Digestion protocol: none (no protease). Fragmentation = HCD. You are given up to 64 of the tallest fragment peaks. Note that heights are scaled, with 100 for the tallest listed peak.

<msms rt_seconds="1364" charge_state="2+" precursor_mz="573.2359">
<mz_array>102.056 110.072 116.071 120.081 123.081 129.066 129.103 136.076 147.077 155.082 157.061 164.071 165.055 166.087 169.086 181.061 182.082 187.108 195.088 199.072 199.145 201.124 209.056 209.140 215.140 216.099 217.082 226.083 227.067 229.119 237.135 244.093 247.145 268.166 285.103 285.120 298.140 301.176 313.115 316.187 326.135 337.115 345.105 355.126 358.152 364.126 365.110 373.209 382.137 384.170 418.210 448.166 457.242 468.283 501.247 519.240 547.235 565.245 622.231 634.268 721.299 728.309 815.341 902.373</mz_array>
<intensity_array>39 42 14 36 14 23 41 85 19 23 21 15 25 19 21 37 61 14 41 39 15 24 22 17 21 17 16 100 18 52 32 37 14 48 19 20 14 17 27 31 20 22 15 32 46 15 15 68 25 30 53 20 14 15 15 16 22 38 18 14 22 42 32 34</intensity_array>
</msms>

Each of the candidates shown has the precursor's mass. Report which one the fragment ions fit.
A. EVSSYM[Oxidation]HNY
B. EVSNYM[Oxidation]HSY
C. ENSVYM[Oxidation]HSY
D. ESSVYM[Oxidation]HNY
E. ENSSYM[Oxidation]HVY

E, namely ENSSYM[Oxidation]HVY. A count of matched b and y ions gives 2 for A, 2 for B, 4 for C, 2 for D and 7 for E.

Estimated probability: 0.99
Matched peaks: {"a1": 102.06, "imm(H)": 110.07, "imm(Y)": 136.08, "y1-18": 164.07, "y1": 182.08, "a2": 216.10, "b2-18": 226.08, "b2-17": 227.07, "b2": 244.09, "b3-18": 313.12, "internal M[Oxidation]HV": 384.17, "y3": 418.21, "internal YM[Oxidation]H": 448.17, "y4-64": 501.25, "y4-18": 547.24, "y4": 565.25, "y5": 728.31, "y6": 815.34, "y7": 902.37}